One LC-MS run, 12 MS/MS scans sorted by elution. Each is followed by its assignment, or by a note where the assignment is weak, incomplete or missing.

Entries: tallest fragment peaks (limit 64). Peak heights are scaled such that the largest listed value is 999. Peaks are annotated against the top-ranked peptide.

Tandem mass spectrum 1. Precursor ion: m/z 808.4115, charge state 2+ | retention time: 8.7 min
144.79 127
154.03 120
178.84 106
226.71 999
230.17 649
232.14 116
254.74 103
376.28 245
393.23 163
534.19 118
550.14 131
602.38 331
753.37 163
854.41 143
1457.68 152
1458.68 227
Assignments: 376.28 is y1 +K[TMT6plex]; 602.38 is y3 +PE; 393.23 is b1 +[TMT6plex]-Y; 753.37 is b5; 854.41 is b6 +T; 230.17 is intact tag
Best hit: [TMT6plex]-YSSGETC[Carbamidomethyl]PEK[TMT6plex] (fairly confident)
Modified residues: a TMT 6/10/11-plex tag on the N-terminus, carbamidomethylation on C7 and a TMT 6/10/11-plex tag on K10
Mass error: +7.4 ppm
Explained intensity: 43%
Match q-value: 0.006
Order not fixed by the main ion series: S2-E5, P8-E9

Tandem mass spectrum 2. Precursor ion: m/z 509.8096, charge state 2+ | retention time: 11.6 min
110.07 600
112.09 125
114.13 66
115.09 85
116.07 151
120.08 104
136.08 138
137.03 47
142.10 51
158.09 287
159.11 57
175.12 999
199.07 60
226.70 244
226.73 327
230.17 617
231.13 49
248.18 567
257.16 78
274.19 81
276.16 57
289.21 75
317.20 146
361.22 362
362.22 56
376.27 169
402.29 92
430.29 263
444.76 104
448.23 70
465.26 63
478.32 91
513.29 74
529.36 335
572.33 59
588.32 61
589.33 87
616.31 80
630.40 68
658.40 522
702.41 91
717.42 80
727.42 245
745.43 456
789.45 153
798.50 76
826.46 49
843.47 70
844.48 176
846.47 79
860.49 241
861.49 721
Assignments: 175.12 is y1 +R; 274.19 is y2 +V; 361.22 is y3 +S; 589.33 is y5 +VE; 702.41 is y6 +I; 317.20 is b1 +[TMT6plex]-S; 430.29 is b2 +I; 529.36 is b3 +V; 658.40 is b4 +E; 745.43 is b5 +S; 844.48 is b6 +V; 158.09 is y1-NH3; 257.16 is y2-NH3; 727.42 is b5-H2O; 289.21 is a1; 402.29 is a2; 630.40 is a4; 112.09 is imm. R-NH3; 230.17 is intact tag; 362.22 is y3 M+1
Best hit: [TMT6plex]-SIVESVR (fairly confident)
Modified residues: a TMT 6/10/11-plex tag on the N-terminus
Mass error: +2.4 ppm
Explained intensity: 52%
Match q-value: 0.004
Order not fixed by the main ion series: none

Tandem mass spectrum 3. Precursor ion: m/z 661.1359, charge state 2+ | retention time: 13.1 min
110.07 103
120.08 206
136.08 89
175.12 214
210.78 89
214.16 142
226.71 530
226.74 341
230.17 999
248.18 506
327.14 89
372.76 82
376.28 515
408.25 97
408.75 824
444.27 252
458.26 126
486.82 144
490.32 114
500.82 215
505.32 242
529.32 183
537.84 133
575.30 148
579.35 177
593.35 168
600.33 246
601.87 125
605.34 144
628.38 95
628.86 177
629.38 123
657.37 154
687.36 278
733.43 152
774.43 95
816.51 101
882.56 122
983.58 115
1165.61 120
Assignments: none
Best hit: none found

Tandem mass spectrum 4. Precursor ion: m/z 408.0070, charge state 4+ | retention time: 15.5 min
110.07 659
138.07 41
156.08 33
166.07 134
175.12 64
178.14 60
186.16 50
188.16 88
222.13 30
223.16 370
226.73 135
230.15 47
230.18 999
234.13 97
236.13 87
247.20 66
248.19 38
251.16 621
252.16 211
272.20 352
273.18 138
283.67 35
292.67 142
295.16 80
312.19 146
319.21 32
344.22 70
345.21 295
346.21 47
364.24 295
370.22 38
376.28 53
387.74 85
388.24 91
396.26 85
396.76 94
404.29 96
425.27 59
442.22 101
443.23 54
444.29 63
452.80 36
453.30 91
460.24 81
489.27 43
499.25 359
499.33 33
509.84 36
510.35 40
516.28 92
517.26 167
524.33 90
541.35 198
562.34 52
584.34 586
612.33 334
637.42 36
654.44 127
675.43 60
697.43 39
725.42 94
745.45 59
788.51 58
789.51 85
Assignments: none
Best hit: none found

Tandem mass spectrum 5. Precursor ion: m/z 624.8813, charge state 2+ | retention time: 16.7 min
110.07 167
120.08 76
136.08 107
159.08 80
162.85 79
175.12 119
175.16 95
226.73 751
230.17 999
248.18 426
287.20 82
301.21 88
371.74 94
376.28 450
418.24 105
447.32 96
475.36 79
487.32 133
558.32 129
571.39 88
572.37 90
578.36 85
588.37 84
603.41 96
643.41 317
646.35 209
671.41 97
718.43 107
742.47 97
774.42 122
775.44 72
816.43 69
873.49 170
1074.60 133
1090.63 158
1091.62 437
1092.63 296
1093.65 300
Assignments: 376.28 is y1 +K[TMT6plex]; 475.36 is y2 +V; 603.41 is y3 +Q; 718.43 is y4 +D; 287.20 is b1 +[TMT6plex]-G; 418.24 is b2 +M; 646.35 is b4 +ID; 774.42 is b5 +Q; 873.49 is b6 +V; 230.17 is intact tag
Best hit: [TMT6plex]-GMIDQVK[TMT6plex] (fairly confident)
Modified residues: a TMT 6/10/11-plex tag on the N-terminus and a TMT 6/10/11-plex tag on K7
Mass error: +13.4 ppm
Explained intensity: 34%
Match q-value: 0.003
Order not fixed by the main ion series: none

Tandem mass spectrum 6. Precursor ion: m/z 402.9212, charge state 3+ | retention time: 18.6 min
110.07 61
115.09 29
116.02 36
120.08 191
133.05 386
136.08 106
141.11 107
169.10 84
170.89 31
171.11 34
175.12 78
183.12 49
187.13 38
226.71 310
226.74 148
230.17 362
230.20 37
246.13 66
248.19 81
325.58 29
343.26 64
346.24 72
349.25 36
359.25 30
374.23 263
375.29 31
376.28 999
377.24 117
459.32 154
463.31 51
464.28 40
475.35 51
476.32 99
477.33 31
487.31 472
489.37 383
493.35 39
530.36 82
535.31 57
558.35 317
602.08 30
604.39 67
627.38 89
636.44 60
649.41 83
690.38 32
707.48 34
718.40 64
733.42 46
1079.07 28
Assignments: 376.28 is y1 +K[TMT6plex]; 489.37 is y2 +L; 649.41 is y3 +C[Carbamidomethyl]; 374.23 is b2 +[TMT6plex]-GS; 487.31 is b3 +L; 558.35 is b4 +A; 718.40 is b5 +C[Carbamidomethyl]; 359.25 is y1-NH3; 346.24 is a2; 459.32 is a3; 530.36 is a4; 690.38 is a5; 133.05 is imm. C(cam); 230.17 is intact tag
Best hit: [TMT6plex]-GSLAC[Carbamidomethyl]LK[TMT6plex] (fairly confident)
Modified residues: a TMT 6/10/11-plex tag on the N-terminus, carbamidomethylation on C5 and a TMT 6/10/11-plex tag on K7
Mass error: +17.4 ppm
Explained intensity: 60%
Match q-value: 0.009
Order not fixed by the main ion series: G1-S2

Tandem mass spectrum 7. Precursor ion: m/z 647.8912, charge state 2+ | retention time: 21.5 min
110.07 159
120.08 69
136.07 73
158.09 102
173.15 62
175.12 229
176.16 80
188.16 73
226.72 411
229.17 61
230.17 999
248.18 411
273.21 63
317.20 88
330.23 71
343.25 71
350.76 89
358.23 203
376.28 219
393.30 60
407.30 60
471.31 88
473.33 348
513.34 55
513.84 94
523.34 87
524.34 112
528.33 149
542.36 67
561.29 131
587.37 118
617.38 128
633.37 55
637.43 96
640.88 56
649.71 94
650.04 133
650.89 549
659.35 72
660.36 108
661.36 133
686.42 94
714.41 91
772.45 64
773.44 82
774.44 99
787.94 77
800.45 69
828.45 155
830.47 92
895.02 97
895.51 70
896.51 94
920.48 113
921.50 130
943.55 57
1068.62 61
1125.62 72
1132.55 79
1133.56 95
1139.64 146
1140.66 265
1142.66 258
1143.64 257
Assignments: none
Best hit: no reliable match

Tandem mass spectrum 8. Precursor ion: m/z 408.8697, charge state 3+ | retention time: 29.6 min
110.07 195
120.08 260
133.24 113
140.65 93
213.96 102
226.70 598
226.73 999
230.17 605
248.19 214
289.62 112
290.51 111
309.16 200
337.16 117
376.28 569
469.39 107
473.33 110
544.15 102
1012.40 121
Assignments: none
Best hit: no reliable match

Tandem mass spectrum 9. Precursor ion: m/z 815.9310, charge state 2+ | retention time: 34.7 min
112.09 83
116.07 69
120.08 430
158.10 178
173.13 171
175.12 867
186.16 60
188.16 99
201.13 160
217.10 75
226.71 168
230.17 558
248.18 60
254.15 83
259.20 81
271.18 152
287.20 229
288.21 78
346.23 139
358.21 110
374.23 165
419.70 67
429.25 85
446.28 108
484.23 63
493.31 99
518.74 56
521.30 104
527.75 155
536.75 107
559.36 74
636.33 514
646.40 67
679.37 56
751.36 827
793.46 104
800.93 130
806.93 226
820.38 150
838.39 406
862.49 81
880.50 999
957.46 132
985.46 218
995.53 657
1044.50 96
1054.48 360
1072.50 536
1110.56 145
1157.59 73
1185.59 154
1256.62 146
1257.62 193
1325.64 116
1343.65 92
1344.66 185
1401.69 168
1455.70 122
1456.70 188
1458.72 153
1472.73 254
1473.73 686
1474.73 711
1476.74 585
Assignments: none
Best hit: no reliable match

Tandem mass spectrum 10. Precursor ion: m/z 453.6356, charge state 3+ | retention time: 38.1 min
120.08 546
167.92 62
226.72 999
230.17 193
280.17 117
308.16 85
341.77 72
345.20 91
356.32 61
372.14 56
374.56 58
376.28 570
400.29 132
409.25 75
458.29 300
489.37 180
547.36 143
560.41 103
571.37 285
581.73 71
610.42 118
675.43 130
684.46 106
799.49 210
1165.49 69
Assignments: 376.28 is y1 +K[TMT6plex]; 489.37 is y2 +I; 560.41 is y3 +A; 675.43 is y4 +D; 345.20 is b1 +[TMT6plex]-D; 458.29 is b2 +L; 571.37 is b3 +I; 684.46 is b4 +I; 799.49 is b5 +D; 230.17 is intact tag
Best hit: [TMT6plex]-DLIIDAIK[TMT6plex] (confident)
Modified residues: a TMT 6/10/11-plex tag on the N-terminus and a TMT 6/10/11-plex tag on K8
Mass error: +19.3 ppm
Explained intensity: 45%
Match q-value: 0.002
Order not fixed by the main ion series: none

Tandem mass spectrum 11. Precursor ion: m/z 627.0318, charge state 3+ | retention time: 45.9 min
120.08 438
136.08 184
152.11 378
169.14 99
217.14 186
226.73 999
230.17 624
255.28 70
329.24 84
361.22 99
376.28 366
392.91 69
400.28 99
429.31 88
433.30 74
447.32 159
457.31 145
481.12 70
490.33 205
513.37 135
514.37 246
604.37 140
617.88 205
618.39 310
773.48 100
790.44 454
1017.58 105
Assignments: 376.28 is y1 +K[TMT6plex]; 490.33 is y2 +N; 618.39 is y3 +Q; 457.31 is b2 +[TMT6plex]-NL; 604.37 is b3 +F; 790.44 is b5 +AD; 1017.58 is b7 +LN; 429.31 is a2; 120.08 is imm. F; 230.17 is intact tag
Best hit: [TMT6plex]-NLFADLNPFQNK[TMT6plex] (fairly confident)
Modified residues: a TMT 6/10/11-plex tag on the N-terminus and a TMT 6/10/11-plex tag on K12
Mass error: +17.6 ppm
Explained intensity: 47%
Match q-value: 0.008
Order not fixed by the main ion series: N1-L2, A4-D5, L6-N7, P8-F9

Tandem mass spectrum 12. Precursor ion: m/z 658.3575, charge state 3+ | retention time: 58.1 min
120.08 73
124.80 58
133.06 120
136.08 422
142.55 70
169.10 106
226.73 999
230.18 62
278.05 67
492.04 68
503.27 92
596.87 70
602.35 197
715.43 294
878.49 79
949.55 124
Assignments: 133.06 is y1 +N; 503.27 is b3 +[TMT6plex]-ASD; 602.35 is b4 +V; 715.43 is b5 +L; 878.49 is b6 +Y; 949.55 is b7 +A; 169.10 is internal PA; 120.08 is imm. F; 136.08 is imm. Y; 230.18 is intact tag
Best hit: [TMT6plex]-ASDVLYAIGAYFTPAAN (fairly confident)
Modified residues: a TMT 6/10/11-plex tag on the N-terminus
Mass error: +18.3 ppm
Explained intensity: 54%
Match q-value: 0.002
Order not fixed by the main ion series: A1-D3, I8-A16

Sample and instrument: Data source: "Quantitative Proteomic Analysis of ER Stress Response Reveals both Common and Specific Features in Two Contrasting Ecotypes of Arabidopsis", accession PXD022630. Sampled organism(s): Arabidopsis thaliana. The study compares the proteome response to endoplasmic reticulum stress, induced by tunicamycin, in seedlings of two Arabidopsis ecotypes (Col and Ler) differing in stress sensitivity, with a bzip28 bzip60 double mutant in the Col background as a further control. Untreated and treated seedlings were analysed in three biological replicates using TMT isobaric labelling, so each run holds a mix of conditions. Recorded for this sample: material: whole seedlings. Digestion: trypsin. The spectra come from Q Exactive, and fragmentation was by HCD.